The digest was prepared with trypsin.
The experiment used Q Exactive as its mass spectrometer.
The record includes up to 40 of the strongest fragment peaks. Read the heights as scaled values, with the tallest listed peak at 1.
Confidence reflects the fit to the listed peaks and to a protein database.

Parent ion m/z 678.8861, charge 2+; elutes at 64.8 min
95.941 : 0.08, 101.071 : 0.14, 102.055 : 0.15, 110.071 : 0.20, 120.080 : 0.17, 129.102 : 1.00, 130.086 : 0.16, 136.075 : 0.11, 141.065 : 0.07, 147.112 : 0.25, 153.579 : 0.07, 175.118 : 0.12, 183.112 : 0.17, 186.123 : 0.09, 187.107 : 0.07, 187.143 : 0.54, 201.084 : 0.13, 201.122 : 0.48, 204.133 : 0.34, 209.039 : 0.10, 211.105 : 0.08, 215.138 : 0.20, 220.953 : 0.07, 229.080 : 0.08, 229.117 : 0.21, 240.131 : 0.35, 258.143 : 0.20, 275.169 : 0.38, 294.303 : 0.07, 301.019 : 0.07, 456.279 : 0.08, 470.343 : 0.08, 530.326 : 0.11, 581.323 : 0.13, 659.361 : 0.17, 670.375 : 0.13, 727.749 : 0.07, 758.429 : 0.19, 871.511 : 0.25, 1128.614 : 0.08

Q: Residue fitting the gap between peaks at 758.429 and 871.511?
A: The step is 113.082; leucine or isoleucine (L/I) has residue mass 113.084 and matches it.

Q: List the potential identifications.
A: EVEKLVEAALAGK
Estimated confidence: 0.99

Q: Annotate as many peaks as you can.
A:
mz,ion
129.102,y1-H2O
201.122,a2
275.169,y3
204.133,y2
147.112,y1
871.511,y9
229.117,b2
258.143,y3-NH3
758.429,y8
659.361,y7
130.086,y1-NH3
102.055,a1
670.375,precursor-NH3²⁺
581.323,b5-H2O
201.084,EA internal
530.326,y6
186.123,y2-H2O
211.105,b2-H2O
187.107,y2-NH3

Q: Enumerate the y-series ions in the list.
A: y1, y2, y3, y6, y7, y8 and y9.

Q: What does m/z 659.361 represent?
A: The signal at m/z 659.361 corresponds to y7, namely the last 7 residues (EAALAGK), charge 1+.